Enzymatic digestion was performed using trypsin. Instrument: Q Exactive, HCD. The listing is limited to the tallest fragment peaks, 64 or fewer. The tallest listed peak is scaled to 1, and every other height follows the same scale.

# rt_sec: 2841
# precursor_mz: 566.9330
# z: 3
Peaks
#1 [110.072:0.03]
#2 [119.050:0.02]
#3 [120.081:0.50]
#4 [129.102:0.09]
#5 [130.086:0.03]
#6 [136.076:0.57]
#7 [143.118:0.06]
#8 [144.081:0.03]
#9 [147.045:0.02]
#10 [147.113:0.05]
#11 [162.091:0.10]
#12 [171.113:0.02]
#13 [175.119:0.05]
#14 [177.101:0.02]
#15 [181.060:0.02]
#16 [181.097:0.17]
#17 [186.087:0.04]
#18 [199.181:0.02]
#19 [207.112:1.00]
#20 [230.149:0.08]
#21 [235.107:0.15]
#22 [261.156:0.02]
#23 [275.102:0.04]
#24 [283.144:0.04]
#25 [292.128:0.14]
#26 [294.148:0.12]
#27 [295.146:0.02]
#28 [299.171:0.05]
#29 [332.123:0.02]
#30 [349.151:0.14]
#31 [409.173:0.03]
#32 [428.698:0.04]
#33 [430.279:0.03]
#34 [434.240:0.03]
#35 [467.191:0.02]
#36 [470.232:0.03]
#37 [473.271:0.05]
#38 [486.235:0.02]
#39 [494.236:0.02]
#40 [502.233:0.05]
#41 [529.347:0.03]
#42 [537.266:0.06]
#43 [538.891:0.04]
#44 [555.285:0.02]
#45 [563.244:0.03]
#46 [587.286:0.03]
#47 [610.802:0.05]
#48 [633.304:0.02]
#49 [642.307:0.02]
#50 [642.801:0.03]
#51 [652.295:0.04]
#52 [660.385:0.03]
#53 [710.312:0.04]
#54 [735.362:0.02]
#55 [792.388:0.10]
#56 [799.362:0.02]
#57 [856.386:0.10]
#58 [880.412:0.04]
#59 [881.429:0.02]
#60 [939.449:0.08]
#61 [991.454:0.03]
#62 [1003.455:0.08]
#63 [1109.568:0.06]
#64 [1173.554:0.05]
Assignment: SFYQGLFGFDKDM(+15.99)K
Confidence in the match: firm
Runners-up: -
Elemental formula: C79H111N17O23S
Monoisotopic mass: 1697.7759 Da
Precursor error: +0.7 ppm
Bond coverage: 10 of 13
Neutral mass: 1697.777 Da
Explained peaks: y1 +K (147.113); y2 +M(+15.99) (294.148); y3 +D (409.173); y4 +K (537.266); y5 +D (652.295); y6 +F (799.362); y7 +G (856.386); y7(2+) (428.698); y8 +F (1003.455); y8(2+) (502.233); y10 +GL (1173.554); y10(2+) (587.286); b2 +SF (235.107); y1-H2O (129.102); y1-NH3 (130.086); y2-CH4SO (230.149); y4-CH4SO (473.271); y6-CH4SO (735.362); y7-CH4SO (792.388); y8-CH4SO(2+) (470.232); y10-CH4SO (1109.568); y10-CH4SO(2+) (555.285); y11-H2O(2+) (642.307); y11-NH3(2+) (642.801); a2 (207.112); internal-GL-CO (143.118); internal-GL (171.113); internal-QG (186.087); internal-YQ (292.128); internal-QGL (299.171); internal-YQG (349.151); internal-FGFD (467.191); Imm-F (120.081); Imm-Y (136.076)